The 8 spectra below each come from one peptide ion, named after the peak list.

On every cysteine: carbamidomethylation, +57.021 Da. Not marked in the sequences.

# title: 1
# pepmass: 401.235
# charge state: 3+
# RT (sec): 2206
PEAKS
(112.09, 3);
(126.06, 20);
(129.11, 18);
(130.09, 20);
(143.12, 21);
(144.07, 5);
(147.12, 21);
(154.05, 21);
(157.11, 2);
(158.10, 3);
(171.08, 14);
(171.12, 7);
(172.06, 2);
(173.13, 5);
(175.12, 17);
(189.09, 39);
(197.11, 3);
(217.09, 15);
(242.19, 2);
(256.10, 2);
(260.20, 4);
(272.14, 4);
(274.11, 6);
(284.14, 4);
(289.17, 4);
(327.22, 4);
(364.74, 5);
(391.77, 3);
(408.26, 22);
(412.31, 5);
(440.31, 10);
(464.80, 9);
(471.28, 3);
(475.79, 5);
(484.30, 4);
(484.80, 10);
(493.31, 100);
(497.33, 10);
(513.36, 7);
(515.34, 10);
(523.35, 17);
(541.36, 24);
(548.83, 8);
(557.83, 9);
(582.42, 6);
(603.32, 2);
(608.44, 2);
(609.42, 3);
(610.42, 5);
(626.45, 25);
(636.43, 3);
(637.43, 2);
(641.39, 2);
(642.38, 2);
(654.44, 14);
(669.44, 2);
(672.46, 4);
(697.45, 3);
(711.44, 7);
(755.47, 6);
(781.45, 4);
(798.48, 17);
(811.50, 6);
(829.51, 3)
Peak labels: 464.80 y8++ | 493.31 y9++ +G | 557.83 y10++ +E | 654.44 y5-NH3 | 484.30 y9-H2O++ | 484.80 y9-NH3++ | 548.83 y10-H2O++
ID: SEGLSGRVLRK (90%)
Mods: none
Theoretical neutral mass: 1200.6939 Da
Precursor neutral mass: 1200.683 Da

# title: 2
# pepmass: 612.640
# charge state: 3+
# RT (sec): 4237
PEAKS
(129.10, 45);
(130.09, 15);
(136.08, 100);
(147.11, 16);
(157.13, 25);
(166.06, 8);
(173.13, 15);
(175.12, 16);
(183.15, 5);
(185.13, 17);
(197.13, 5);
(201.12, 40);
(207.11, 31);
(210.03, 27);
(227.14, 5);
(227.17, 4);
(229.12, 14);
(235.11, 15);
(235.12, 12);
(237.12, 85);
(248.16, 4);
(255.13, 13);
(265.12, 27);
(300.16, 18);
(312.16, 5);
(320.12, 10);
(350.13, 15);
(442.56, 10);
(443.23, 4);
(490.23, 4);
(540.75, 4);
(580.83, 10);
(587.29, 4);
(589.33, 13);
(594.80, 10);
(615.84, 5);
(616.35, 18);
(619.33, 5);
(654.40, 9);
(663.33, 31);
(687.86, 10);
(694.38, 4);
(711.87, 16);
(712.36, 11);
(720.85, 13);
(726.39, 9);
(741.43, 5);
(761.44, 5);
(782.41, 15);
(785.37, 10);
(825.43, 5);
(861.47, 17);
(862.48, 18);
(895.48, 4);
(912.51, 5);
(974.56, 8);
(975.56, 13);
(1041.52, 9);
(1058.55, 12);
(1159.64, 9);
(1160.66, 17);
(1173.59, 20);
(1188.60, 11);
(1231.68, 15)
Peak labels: 147.11 y1 +K | 248.16 y2 +T | 619.33 y5 +NKE | 782.41 y6 +Y | 895.48 y7 +L | 1058.55 y8 +Y | 1173.59 y9 +D | 587.29 y9++ | 235.11 b2 +YA | 350.13 b3 +N(+0.98) | 663.33 b6 +ITV | 129.10 y1-H2O | 130.09 y1-NH3 | 1041.52 y8-NH3 | 207.11 a2 | 300.16 int(AN(+0.98)I) | 136.08 imm(Y)
ID: YAN(+0.98)ITVDYLYNKETK (99%)
Mods: deamidation on N3
Theoretical neutral mass: 1834.8989 Da
Precursor neutral mass: 1834.898 Da

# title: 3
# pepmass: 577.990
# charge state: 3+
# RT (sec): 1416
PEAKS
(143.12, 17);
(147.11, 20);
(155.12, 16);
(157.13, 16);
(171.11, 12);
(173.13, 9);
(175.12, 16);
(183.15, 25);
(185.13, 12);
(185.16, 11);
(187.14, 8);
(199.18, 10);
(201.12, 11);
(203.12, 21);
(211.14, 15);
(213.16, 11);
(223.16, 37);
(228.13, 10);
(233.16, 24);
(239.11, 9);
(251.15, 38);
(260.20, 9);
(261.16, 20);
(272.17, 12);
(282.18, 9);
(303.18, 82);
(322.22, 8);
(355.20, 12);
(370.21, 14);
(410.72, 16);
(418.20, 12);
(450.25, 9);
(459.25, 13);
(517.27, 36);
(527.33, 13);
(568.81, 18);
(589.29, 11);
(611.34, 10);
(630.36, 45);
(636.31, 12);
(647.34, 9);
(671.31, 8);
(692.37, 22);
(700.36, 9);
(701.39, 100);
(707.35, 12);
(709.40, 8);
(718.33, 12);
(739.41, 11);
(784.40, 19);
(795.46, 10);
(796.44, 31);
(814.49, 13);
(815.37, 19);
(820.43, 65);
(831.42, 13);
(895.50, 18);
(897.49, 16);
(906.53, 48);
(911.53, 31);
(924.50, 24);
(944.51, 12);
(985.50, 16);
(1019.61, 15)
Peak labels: 175.12 y1 +R | 303.18 y2 +Q | 418.20 y3 +D | 517.27 y4 +V | 630.36 y5 +I | 701.39 y6 +A | 911.53 y8 +PL | 185.13 b2 +LA | 450.25 b5 +AGH | 692.37 b7 +EL | 820.43 b8 +Q | 410.72 b8++ | 459.25 b9++ +P | 157.13 a2 | 282.18 int(PLA)
ID: LAAGHELQPLAIVDQR with an M+1 precursor (90%)
Mods: none
Theoretical neutral mass: 1729.9475 Da
Precursor neutral mass: 1730.948 Da (M+1 peak)

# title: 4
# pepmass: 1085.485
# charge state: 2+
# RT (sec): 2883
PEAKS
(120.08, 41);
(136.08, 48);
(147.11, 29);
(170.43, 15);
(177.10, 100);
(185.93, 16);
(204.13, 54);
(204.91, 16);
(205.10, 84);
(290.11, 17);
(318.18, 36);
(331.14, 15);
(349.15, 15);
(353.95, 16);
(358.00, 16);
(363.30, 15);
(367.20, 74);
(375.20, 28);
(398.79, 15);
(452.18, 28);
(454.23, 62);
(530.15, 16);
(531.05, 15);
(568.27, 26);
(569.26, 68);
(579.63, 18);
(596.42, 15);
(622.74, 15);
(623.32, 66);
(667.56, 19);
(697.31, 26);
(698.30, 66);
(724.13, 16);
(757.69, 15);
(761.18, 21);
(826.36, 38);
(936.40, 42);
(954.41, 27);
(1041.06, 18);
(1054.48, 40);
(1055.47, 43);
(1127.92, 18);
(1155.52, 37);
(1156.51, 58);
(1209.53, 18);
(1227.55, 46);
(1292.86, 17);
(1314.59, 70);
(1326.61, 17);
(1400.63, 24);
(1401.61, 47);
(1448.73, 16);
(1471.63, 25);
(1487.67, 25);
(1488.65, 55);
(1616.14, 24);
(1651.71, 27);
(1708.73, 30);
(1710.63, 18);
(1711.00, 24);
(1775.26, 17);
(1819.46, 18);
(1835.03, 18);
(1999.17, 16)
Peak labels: 147.11 y1 +K | 204.13 y2 +G | 367.20 y3 +Y | 454.23 y4 +S | 569.26 y5 +N(+0.98) | 698.30 y6 +E | 826.36 y7 +Q | 954.41 y8 +Q | 1055.47 y9 +T | 1156.51 y10 +T | 1227.55 y11 +A | 1314.59 y12 +S | 1401.61 y13 +S | 1488.65 y14 +S | 1651.71 y15 +Y | 1708.73 y16 +G | 205.10 b2 +GF | 318.18 b3 +L | 375.20 b4 +G | 936.40 y8-H2O | 1209.53 y11-H2O | 1471.63 y14-NH3 | 1326.61 b14-H2O | 177.10 a2 | 120.08 imm(F) | 136.08 imm(Y)
ID: GFLGSGYSSSATTQQEN(+0.98)SYGK (90%) / GFLGSGYSSSATTQQ(+0.98)ENSYGK (10%)
These differ only in where the modification sits.
Mods: deamidation on N17
Theoretical neutral mass: 2168.9498 Da
Precursor neutral mass: 2168.955 Da

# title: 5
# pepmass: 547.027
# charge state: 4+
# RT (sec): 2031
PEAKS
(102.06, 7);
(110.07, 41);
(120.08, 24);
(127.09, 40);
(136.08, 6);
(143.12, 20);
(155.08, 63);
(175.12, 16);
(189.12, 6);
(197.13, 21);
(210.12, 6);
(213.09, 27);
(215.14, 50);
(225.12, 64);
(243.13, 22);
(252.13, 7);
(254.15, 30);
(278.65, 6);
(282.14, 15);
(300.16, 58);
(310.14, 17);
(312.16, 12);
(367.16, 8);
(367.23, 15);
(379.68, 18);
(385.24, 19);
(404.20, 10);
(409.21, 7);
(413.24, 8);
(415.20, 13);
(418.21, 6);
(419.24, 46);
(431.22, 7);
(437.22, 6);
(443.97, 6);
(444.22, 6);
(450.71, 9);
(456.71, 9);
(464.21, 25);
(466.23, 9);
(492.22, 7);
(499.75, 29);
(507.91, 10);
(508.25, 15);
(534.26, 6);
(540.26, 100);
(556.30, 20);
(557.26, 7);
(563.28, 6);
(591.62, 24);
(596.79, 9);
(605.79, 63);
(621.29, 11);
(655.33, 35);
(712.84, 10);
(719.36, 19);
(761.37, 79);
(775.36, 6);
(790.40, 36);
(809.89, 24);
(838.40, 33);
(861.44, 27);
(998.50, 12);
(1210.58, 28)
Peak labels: 175.12 y1 +R | 419.24 y3 +PF | 210.12 y3++ | 556.30 y4 +H | 278.65 y4++ | 719.36 y5 +Y | 790.40 y6 +A | 861.44 y7 +A | 431.22 y7++ | 998.50 y8 +H | 499.75 y8++ | 557.26 y9++ +D | 1210.58 y10 +P | 605.79 y10++ | 404.20 y10+++ | 655.33 y11++ +V | 437.22 y11+++ | 712.84 y12++ +D | 761.37 y13++ +P | 507.91 y13+++ | 809.89 y14++ +P | 540.26 y14+++ | 838.40 y15++ +G | 591.62 y16+++ +P | 243.13 b2 +Q(+0.98)L | 300.16 b3 +G | 413.24 b4 +L | 596.79 y10-H2O++ | 225.12 b2-H2O | 282.14 b3-H2O | 102.06 a1 | 215.14 a2 | 385.24 a4 | 127.09 int(PG-CO) | 155.08 int(PG) | 197.13 int(VP) | 213.09 int(PD) | 252.13 int(PGP) | 310.14 int(PPD) | 312.16 int(PDV) | 367.16 int(GPPD) | 409.21 int(PPDV) | 464.21 int(PGPPD) | 563.28 int(PGPPDV) | 621.29 int(PPDVPD) | 110.07 imm(H) | 120.08 imm(F) | 136.08 imm(Y) | 508.25 y13+++ 13C
ID: Q(+0.98)LGLPGPPDVPDHAAYHPFR (99%)
Mods: deamidation on Q1
Theoretical neutral mass: 2184.0752 Da
Precursor neutral mass: 2184.079 Da

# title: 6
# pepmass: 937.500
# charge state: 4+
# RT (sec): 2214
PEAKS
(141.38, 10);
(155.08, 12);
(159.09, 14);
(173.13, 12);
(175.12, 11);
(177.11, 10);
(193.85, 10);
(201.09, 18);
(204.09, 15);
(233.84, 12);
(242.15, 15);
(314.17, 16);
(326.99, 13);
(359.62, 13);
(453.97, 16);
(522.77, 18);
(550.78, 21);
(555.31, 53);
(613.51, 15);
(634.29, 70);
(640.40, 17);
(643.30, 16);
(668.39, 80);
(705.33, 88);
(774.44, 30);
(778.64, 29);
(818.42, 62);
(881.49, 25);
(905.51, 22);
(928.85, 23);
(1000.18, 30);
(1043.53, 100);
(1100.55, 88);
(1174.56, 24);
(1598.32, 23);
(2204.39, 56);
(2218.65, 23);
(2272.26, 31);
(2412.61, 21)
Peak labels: 175.12 y1 +R | 634.29 y5 | 705.33 y6 +A | 818.42 y7 +L | 1043.53 y10 +PGA | 1100.55 y11 +G | 550.78 y11++ | 201.09 b2 +EA | 314.17 b3 +L | 555.31 b5 +LQ | 668.39 b6 +L | 640.40 a6 | 155.08 int(GP) | 242.15 int(LQ) | 159.09 imm(W)
ID: EALLQLPLAVQEELLSLVQEASSGQGPGALASWEGR (90%)
Mods: none
Theoretical neutral mass: 3745.9527 Da
Precursor neutral mass: 3745.971 Da

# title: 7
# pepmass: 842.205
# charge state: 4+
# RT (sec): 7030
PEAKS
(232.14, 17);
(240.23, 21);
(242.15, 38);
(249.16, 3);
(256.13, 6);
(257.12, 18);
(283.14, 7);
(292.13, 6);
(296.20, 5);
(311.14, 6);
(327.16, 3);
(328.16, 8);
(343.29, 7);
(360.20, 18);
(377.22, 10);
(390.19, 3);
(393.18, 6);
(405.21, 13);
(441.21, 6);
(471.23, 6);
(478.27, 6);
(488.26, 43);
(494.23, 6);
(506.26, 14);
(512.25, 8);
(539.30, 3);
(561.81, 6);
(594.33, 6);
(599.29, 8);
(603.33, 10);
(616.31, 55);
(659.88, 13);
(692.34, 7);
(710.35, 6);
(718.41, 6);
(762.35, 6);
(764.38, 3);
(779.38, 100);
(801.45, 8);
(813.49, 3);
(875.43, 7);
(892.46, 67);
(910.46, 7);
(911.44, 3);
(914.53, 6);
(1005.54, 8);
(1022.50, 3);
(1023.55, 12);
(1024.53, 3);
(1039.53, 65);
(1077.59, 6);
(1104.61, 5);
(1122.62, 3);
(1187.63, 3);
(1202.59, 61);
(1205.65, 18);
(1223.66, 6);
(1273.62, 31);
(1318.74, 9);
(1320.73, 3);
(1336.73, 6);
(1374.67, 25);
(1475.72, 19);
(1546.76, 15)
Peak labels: 232.14 y2 +GR | 360.20 y3 +Q | 488.26 y4 +Q | 616.31 y5 +Q | 779.38 y6 +Y | 390.19 y6++ | 892.46 y7 +L | 1039.53 y8 +F | 1202.59 y9 +Y | 1273.62 y10 +A | 1374.67 y11 +T | 1475.72 y12 +T | 1546.76 y13 +A | 242.15 b3 +GAL | 405.21 b4 +Y | 506.26 b5 +T | 710.35 b7 +GF | 910.46 b9 +SI | 1023.55 b10 +L | 1122.62 b11 +V | 1223.66 b12 +T | 1336.73 b13 +L | 471.23 y4-NH3 | 599.29 y5-NH3 | 762.35 y6-NH3 | 875.43 y7-NH3 | 1022.50 y8-NH3 | 692.34 b7-H2O | 1005.54 b10-H2O | 1104.61 b11-H2O | 1205.65 b12-H2O | 1318.74 b13-H2O | 377.22 a4 | 478.27 a5 | 257.12 int(QQ) | 283.14 int(YF-CO) | 292.13 int(YQ) | 311.14 int(YF) | 328.16 int(AGQA) | 393.18 int(TGFS)
ID: GALYTGFSILVTLLLAGQATTAYFLYQQQGR with an M+1 precursor (90%)
Mods: none
Theoretical neutral mass: 3363.7867 Da
Precursor neutral mass: 3364.791 Da (M+1 peak)

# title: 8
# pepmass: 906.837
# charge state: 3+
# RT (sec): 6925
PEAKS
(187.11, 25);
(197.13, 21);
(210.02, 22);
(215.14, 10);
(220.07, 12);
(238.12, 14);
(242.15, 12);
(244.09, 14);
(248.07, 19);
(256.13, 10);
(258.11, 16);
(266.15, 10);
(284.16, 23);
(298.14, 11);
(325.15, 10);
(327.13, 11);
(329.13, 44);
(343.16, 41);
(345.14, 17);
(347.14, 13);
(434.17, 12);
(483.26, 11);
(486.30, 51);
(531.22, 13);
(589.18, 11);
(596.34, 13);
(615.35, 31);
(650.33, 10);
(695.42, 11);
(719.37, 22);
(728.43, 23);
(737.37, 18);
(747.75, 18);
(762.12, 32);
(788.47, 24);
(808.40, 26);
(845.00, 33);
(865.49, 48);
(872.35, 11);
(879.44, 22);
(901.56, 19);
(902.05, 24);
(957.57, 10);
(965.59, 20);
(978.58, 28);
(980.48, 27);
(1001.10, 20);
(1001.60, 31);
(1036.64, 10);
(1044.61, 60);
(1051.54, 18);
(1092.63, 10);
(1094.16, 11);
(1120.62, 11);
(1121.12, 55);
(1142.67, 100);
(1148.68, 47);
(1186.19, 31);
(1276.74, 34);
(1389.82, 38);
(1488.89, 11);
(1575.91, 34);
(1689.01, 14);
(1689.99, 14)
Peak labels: 486.30 y4 | 615.35 y5 +E | 728.43 y6 +L | 865.49 y7 +H | 978.58 y8 +L | 1148.68 y10 +GL | 1276.74 y11 +Q | 1389.82 y12 +L | 695.42 y12++ | 1488.89 y13 +V | 1575.91 y14 +S | 788.47 y14++ | 1689.01 y15 +L | 845.00 y15++ | 901.56 y16++ +L | 965.59 y17++ +Q | 1001.10 y18++ +A | 1044.61 y19++ +S | 1094.16 y20++ +V | 1142.67 y21++ +P | 1186.19 y22++ +S | 187.11 b2 +VS | 347.14 b3 +C | 434.17 b4 +S | 531.22 b5 +P | 329.13 b3-H2O | 197.13 int(PV) | 215.14 int(TL) | 220.07 int(SC-CO) | 242.15 int(QL) | 248.07 int(SC) | 266.15 int(SPV-H2O) | 284.16 int(SPV) | 483.26 int(PVSAQ) | 596.34 int(PVSAQL) | 902.05 y16++ 13C | 1001.60 y18++ 13C
ID: VSCSPVSAQLLSVLQGLLHLEPTLR with an M+1 precursor (90%)
Mods: only the fixed ones
Theoretical neutral mass: 2716.4946 Da
Precursor neutral mass: 2717.489 Da (M+1 peak)

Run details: Sample: Homo sapiens. Digest: trypsin. Fragmentation used: HCD.